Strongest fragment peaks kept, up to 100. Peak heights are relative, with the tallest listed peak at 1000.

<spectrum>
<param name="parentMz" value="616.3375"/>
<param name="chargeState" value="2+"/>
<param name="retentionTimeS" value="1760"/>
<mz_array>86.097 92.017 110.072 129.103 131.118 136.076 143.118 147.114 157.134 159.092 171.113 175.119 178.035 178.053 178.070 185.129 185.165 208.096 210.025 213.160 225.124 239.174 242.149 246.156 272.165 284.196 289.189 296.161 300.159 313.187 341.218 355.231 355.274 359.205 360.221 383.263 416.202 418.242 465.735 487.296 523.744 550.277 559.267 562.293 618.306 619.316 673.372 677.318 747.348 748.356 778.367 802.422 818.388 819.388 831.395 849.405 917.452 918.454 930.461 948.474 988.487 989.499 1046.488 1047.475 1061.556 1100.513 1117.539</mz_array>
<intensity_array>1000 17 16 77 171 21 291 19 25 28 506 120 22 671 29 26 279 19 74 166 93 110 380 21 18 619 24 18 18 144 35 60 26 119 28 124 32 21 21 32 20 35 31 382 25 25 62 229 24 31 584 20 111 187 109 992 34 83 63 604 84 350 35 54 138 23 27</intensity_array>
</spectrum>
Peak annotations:
175.12	y1
246.16	y2
418.24	y4
562.29	y6
677.32	y7
778.37	y8
849.41	y9
948.47	y10
1061.56	y11
171.11	b2
284.20	b3
383.26	b4
831.40	y9-H2O
416.20	y9-H2O^2
930.46	y10-H2O
465.74	y10-H2O^2
143.12	a2
185.17	internal VI-CO
213.16	internal VI
86.10	imm L/I
Interpretation: AVIVATDGSTAAR
Confidence: high, 99%
Also possible: none in contention
Modifications: none
Chemical formula: C51H90N16O19
Theoretical neutral mass: 1230.6568 Da
Share of listed intensity explained: 64%
Bond coverage: 9 of 12
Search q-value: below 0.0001
From protein: Oxidoreductase (RAM_20735, A0A9R0NXT8)
Position in protein: 247-259
Organism: Amycolatopsis mediterranei
Probable co-eluting peptide: LQAVAEEEAAAK [z=2] - y1 147.11, b2 242.15, y3 289.19, b3 313.19, y4 360.22, y6 618.31, y7 747.35, y8 818.39, y9 917.45, y10 988.49

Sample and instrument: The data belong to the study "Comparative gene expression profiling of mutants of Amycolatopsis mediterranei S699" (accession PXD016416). Species of origin: Amycolatopsis mediterranei S699. Sample details: material: cells. Enzyme used for proteolysis: trypsin. What were the spectra measured on? Q Exactive.